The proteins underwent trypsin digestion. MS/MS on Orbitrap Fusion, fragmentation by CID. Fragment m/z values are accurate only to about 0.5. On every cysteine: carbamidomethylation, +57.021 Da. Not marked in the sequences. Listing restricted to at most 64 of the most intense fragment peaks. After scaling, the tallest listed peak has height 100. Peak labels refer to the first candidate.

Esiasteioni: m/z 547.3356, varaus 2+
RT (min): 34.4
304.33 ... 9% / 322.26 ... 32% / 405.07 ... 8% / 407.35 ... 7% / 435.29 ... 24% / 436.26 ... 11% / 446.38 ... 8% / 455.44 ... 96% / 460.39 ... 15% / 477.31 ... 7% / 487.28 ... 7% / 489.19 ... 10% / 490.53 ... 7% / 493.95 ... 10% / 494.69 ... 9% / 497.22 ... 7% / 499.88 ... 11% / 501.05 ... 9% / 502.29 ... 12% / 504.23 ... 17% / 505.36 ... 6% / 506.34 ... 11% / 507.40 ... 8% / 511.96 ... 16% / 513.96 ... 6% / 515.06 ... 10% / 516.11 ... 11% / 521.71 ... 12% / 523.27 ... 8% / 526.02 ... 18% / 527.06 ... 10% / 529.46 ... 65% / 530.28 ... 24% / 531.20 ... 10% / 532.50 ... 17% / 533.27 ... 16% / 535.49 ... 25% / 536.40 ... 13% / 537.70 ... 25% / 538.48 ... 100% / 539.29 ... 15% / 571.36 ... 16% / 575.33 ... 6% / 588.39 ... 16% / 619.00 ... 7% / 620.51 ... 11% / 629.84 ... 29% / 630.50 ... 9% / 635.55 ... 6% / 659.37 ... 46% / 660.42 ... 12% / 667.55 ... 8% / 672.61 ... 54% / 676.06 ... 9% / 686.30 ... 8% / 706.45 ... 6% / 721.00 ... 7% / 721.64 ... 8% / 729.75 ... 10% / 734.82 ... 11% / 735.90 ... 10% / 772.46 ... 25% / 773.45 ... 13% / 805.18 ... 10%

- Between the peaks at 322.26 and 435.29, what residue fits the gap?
  Spacing 113.03 -> leucine or isoleucine (L/I), residue mass 113.08.

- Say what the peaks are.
  487.28 = y4, 588.39 = y5, 659.37 = y6, 772.46 = y7, 455.44 = y8^2+, 511.96 = y9^2+, 322.26 = b3, 435.29 = b4, 506.34 = b5, 571.36 = y5-NH3, 407.35 = a4, 538.48 = precursor-H2O^2+, 660.42 = y6 13C, 773.45 = y7 13C

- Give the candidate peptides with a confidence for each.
  1. ALHLATQAIR (confident, 99%)